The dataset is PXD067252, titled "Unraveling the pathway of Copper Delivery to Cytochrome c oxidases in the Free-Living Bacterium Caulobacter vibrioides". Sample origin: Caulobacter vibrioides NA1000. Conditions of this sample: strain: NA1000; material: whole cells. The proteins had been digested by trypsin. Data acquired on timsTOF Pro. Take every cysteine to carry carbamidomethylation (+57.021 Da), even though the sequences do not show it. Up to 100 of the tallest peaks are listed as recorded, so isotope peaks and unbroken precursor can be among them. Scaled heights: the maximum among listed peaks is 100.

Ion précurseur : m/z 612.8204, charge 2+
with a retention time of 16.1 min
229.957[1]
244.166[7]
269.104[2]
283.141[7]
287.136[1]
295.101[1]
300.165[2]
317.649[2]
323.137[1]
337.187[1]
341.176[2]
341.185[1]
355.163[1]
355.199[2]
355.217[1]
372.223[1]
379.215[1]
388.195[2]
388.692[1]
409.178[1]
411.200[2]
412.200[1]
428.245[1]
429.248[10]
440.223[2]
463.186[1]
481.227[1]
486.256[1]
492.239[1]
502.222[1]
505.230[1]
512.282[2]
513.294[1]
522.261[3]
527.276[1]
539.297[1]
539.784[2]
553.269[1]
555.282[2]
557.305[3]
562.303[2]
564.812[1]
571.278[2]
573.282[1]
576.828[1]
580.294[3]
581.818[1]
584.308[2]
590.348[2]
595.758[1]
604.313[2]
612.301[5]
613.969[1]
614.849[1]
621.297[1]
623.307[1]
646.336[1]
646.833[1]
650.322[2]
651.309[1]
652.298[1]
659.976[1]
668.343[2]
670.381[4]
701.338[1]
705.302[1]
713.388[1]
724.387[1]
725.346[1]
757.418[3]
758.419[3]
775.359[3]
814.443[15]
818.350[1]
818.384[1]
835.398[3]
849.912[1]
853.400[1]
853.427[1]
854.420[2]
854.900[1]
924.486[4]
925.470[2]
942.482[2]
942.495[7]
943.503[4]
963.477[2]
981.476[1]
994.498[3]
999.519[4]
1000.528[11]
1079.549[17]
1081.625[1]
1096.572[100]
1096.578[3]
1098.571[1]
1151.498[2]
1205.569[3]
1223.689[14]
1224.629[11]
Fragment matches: [(244.166, "y2"), (372.223, "y3"), (429.248, "y4"), (557.305, "y5"), (670.381, "y6"), (757.418, "y7"), (379.215, "y7(2+)"), (814.443, "y8"), (942.495, "y9"), (999.519, "y10"), (1096.572, "y11"), (584.308, "y12(2+)"), (283.141, "b4"), (411.200, "b5"), (668.343, "b8"), (853.427, "b10"), (981.476, "b11"), (355.199, "y3-NH3"), (924.486, "y9-H2O"), (925.470, "y9-NH3"), (1079.549, "y11-NH3"), (539.784, "y11-H2O(2+)"), (650.322, "b8-H2O"), (651.309, "b8-NH3"), (835.398, "b10-H2O"), (963.477, "b11-H2O"), (604.313, "parent-NH3(2+)"), (1224.629, "parent"), (943.503, "y9 iso1")]
Possible sequences: {"GAPGQGSIQGQPK": "firm"}
Molecular formula: C51H85N17O18; Precursor mass error: +0.3 ppm; Intensity explained: 64%; Cleavages seen: 11 of 12; Protein match: peptidylprolyl isomerase (CCNA_01030, A0A0H3C5B3); Protein positions: 83-95; Measured neutral mass: 1223.626 Da; Residues whose order the peaks leave open: P12-K13